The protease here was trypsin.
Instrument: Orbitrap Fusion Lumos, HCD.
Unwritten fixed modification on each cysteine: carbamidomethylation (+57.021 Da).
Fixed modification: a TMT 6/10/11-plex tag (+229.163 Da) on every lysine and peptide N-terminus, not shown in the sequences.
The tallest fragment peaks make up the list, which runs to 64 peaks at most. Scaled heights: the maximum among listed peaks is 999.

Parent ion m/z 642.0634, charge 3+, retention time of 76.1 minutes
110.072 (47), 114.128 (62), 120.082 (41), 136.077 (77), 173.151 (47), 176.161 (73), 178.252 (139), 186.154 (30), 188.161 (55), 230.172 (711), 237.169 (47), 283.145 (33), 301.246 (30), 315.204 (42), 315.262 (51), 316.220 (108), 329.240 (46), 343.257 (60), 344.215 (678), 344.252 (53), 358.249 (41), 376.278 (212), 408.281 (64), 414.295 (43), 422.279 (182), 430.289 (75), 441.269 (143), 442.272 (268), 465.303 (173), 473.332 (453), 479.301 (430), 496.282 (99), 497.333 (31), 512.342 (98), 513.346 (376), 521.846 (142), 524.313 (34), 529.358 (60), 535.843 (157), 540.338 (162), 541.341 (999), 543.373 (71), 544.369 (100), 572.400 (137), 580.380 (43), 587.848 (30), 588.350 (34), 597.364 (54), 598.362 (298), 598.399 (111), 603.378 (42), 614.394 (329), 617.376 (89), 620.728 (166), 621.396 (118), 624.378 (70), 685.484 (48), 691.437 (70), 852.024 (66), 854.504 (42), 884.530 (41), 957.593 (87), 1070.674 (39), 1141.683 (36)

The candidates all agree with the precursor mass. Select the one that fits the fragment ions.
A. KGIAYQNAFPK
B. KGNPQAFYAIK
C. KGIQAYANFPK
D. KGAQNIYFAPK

Candidate D. Matched b and y fragment ions: 5 for A, 1 for B, 3 for C and 13 for D.

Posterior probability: 99%
Fragment annotation: 230.17: cleaved tag | 473.33: y2 | 479.30: b5^2 | 376.28: y1 | 422.28: b4^2 | 535.84: b6^2 | 544.37: y3 | 617.38: b7^2 | 957.59: b5 | 136.08: imm Y | 691.44: y4 | 237.17: y2^2 | 854.50: y5 | 120.08: imm F | 358.25: b3^2 | 1070.67: b6